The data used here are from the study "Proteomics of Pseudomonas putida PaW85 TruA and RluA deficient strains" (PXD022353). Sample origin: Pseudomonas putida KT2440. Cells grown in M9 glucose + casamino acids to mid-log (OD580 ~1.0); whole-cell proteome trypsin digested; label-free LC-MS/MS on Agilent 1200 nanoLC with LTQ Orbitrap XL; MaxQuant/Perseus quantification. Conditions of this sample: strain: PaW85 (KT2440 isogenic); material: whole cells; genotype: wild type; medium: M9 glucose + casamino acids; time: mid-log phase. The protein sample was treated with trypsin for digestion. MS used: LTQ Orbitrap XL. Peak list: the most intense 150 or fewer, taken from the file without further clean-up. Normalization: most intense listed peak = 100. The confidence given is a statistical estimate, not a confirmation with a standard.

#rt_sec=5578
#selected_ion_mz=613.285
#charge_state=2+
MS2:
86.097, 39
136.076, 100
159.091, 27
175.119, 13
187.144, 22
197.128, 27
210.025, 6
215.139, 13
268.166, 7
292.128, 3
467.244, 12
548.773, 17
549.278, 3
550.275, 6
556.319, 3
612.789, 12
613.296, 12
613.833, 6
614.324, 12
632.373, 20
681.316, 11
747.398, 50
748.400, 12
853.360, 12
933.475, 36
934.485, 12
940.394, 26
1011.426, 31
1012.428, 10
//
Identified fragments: immonium L/I at 86.097, y1 at 175.119, a2 at 187.144, b2-H2O at 197.128, b2 at 215.139, b3-H2O at 268.166, y4 at 550.275, y5 at 681.316, y7 at 853.360, y8 at 940.394, y9 at 1011.426, y9 isotope at 1012.428
First choice: LTASGDMFNNR (prob. 50%); ITASGDMFNNR (prob. 50%)
Neutral mass: 1224.555 Da
Likely also present: GAYWDSEIKR, charge 2, m/z 612.81; its peaks: b3 at 292.128, y5 at 632.373, y6 at 747.398, y7 at 933.475